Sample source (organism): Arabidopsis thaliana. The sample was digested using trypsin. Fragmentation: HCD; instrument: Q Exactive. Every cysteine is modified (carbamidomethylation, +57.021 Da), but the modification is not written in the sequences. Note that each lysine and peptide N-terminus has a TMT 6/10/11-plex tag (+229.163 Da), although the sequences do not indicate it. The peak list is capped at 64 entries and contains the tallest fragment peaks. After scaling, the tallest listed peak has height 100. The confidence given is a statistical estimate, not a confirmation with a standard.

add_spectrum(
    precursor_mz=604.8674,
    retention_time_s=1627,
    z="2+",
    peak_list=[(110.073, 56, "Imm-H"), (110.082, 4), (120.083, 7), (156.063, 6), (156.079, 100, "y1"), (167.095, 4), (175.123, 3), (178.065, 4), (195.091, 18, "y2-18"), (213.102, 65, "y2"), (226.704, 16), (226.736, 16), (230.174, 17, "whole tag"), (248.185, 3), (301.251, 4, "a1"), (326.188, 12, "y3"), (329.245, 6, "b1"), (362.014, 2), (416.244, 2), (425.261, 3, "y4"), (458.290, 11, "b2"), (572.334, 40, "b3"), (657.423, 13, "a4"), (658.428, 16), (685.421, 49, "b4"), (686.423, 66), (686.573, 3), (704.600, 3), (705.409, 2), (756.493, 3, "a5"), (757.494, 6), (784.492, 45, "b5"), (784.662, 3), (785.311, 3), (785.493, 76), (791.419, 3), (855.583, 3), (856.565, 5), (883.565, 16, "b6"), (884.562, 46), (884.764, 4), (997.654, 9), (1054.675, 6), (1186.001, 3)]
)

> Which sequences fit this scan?
  VENIVVIGH	probable, 90%

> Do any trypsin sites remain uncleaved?
It has none.

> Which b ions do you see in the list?
b1, b2, b3, b4, b5 and b6.

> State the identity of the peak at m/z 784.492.
The signal at m/z 784.492 is annotated b5: the first 5 residues (VENIV), charge 1+.